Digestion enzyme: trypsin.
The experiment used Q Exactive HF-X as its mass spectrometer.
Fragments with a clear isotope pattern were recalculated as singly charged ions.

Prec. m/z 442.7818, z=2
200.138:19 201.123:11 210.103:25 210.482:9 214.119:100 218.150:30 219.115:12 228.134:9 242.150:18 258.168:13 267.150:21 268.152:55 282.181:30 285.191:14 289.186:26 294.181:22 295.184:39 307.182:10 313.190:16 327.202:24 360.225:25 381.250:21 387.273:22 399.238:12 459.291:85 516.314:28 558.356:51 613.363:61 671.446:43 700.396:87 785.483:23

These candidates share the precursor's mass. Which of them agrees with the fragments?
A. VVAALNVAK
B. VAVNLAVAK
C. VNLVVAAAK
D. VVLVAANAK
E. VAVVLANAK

Answer C: VNLVVAAAK. How many b and y ions does each candidate match? 2 for A, 2 for B, 9 for C, 2 for D and 3 for E.

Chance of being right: 0.99
Peak labels: 200.138 (y2-H2O), 201.123 (y2-NH3), 214.119 (b2), 218.150 (y2), 228.134 (int NL), 242.150 (int VAA), 289.186 (y3), 327.202 (b3), 360.225 (y4), 459.291 (y5), 558.356 (y6), 671.446 (y7), 785.483 (y8)